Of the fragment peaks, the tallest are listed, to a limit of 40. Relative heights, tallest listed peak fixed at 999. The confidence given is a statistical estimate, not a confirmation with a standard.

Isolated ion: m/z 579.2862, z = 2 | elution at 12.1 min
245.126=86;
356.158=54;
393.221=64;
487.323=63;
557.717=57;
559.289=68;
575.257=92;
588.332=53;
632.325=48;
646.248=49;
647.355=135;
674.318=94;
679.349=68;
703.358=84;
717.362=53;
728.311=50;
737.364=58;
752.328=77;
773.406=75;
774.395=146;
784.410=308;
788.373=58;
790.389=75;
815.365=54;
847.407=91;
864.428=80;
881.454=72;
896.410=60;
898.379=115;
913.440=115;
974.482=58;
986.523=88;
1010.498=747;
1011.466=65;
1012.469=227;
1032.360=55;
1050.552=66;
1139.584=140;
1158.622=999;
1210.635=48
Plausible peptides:
1) FPEHC(cam)GIGIK - 99%
Monoisotopic mass: 1156.5699 Da; Precursor error: -10.4 ppm; Matched intensity: 35%; Neutral mass: 1156.558 Da; Residues whose order the peaks leave open: G6-G8
Annotation: y5 = 487.323, y6 = 647.355, y7 = 784.410, y8 = 913.440, y9 = 1010.498, b2 = 245.126, b8 = 898.379, b9 = 1011.466, y8-NH3 = 896.410, b3-H2O = 356.158

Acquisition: The proteins underwent trypsin digestion. MS instrument: timsTOF Pro.